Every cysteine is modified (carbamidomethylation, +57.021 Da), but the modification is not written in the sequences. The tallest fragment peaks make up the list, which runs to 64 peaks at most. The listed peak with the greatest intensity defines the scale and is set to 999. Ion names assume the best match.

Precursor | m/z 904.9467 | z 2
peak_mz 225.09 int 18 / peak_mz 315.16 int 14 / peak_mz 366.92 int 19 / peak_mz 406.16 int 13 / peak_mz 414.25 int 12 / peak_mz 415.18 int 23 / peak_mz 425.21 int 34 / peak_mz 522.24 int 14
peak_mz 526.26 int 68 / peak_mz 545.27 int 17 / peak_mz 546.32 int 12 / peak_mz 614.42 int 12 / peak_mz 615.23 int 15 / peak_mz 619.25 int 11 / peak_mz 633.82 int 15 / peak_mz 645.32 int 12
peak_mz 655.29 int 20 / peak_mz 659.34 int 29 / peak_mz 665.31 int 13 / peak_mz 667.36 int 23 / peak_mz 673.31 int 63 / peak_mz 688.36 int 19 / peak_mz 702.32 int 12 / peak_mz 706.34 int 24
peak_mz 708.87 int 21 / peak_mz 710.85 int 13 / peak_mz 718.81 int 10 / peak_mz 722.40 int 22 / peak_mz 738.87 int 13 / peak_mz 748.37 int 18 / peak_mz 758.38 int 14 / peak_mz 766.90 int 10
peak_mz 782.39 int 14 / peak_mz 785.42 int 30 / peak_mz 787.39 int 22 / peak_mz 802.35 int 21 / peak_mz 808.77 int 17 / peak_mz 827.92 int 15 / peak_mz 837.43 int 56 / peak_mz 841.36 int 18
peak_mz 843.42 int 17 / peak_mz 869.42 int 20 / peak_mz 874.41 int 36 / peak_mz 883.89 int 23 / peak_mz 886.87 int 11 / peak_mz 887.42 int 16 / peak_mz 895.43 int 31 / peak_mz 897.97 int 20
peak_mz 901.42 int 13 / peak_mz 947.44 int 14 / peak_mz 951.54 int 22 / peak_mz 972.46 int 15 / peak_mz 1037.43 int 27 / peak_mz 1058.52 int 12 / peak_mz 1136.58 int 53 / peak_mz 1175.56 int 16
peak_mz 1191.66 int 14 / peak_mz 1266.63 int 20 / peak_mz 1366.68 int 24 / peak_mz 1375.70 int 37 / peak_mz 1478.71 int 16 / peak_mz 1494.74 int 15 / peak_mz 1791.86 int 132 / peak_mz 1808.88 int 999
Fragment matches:
- 722.40: y6
- 837.43: y7
- 1136.58: y10
- 1366.68: y12
- 1494.74: y13
- 869.42: y16^2
- 315.16: b4
- 673.31: b7
- 972.46: b10
- 738.87: y13-H2O^2
- 425.21: b5-H2O
- 526.26: b6-H2O
- 655.29: b7-H2O
- 841.36: b9-H2O
- 645.32: a7
Top hit: ASGVQTEGEIDFESIVK
Posterior probability: 80%
Lower-ranked matches: none of these (prob. 20%)

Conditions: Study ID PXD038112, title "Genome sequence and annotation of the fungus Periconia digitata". Species sampled: Periconia digitata. Conditions of this sample: strain: Y3 (CNCM I-4278); material: mycelium. Digested with trypsin. Mass spectrometer: timsTOF Pro.